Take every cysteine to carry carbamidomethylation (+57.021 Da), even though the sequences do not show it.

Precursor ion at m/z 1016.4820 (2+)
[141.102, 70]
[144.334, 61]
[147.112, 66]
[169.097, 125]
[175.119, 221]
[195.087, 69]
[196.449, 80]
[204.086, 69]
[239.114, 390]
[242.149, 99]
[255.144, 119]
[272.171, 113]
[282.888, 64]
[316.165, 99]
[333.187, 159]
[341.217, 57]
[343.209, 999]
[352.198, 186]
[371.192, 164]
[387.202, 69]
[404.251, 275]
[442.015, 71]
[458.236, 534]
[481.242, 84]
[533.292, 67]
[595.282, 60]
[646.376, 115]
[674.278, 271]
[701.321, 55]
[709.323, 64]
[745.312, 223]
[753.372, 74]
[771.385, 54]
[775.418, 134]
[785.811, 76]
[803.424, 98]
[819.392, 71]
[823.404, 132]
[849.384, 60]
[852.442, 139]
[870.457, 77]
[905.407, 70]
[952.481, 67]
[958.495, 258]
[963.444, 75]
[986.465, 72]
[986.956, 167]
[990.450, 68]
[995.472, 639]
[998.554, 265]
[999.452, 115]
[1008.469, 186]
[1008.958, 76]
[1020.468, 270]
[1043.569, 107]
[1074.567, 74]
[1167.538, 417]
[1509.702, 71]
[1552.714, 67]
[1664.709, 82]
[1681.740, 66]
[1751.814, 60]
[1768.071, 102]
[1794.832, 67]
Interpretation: THLENNRFGGSGSQVDSAR - secure
Modified residues: none | Error: -1.2 ppm | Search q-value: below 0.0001 | Protein match: 26S proteasome non-ATPase regulatory subunit 2 (PSMD2, A0A671XJV0) | Residues: 347-365 | Organism: Sparus aurata | Observed mass: 2030.949 Da | Order taken from the database: T1-H2, G10-S11, G12-D16, S17-A18
Interpreted peaks:
y1: 175.12
b2: 239.11
y3-NH3: 316.17
y3: 333.19
b3: 352.20
b4: 481.24
b5: 595.28
b6: 709.32
y8: 819.39
y10: 963.44
b8-NH3: 995.47
y11: 1020.47
y12: 1167.54

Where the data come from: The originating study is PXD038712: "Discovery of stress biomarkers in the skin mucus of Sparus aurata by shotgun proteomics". The origin of the sample is Sparus aurata. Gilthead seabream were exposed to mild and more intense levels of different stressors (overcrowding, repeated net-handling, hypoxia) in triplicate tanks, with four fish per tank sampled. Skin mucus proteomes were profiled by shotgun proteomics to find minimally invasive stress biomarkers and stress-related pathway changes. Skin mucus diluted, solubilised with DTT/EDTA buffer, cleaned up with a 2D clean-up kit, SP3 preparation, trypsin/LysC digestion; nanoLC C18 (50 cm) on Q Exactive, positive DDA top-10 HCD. The sample: material: skin mucus; treatment: hypoxia. Enzyme: trypsin. Measured on Q Exactive.